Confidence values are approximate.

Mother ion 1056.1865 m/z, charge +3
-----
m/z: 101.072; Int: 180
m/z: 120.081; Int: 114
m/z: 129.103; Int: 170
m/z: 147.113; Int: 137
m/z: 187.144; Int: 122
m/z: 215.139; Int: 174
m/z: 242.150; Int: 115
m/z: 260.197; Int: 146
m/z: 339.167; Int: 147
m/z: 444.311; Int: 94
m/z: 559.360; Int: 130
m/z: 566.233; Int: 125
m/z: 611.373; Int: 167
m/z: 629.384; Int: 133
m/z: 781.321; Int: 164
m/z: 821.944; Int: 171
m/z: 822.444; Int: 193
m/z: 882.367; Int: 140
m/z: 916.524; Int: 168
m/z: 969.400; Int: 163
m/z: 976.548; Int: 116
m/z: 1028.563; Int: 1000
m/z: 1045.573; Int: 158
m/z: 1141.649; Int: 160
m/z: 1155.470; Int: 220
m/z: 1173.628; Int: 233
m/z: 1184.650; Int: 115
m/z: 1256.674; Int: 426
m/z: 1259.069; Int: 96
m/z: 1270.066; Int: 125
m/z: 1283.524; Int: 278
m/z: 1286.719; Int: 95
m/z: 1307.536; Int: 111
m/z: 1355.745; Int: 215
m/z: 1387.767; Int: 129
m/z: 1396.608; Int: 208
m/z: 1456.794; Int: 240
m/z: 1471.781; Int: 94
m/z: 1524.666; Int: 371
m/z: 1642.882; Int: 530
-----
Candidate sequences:
1. HQGDGASQTSGEQIQPSATIQETQQWLLK, near certain, 99%
Mods: none | Chemical formula: C134H212N40O49 | Monoisotopic mass: 3165.5327 Da | Mass error: +1.6 ppm | Protein: Upstream-binding protein 1 (UBP1, Q9NZI7)
Peak identities: 101.072 imm. Q, 129.103 y1-H2O, 147.113 y1, 187.144 y3++, 215.139 internal TI, 242.150 internal QI, 260.197 y2, 559.360 y4, 566.233 b6, 781.321 b8, 821.944 y14++, 822.444 y14++ 13C, 882.367 b9, 916.524 y7, 969.400 b10, 1045.573 y8, 1155.470 b12, 1173.628 y9, 1283.524 b13, 1286.719 y10, 1387.767 y11, 1396.608 b14, 1524.666 b15, 1642.882 y14

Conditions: Sample origin: Homo sapiens. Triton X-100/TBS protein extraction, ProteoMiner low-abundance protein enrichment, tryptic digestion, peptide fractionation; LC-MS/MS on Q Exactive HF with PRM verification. How were the ions fragmented? By HCD.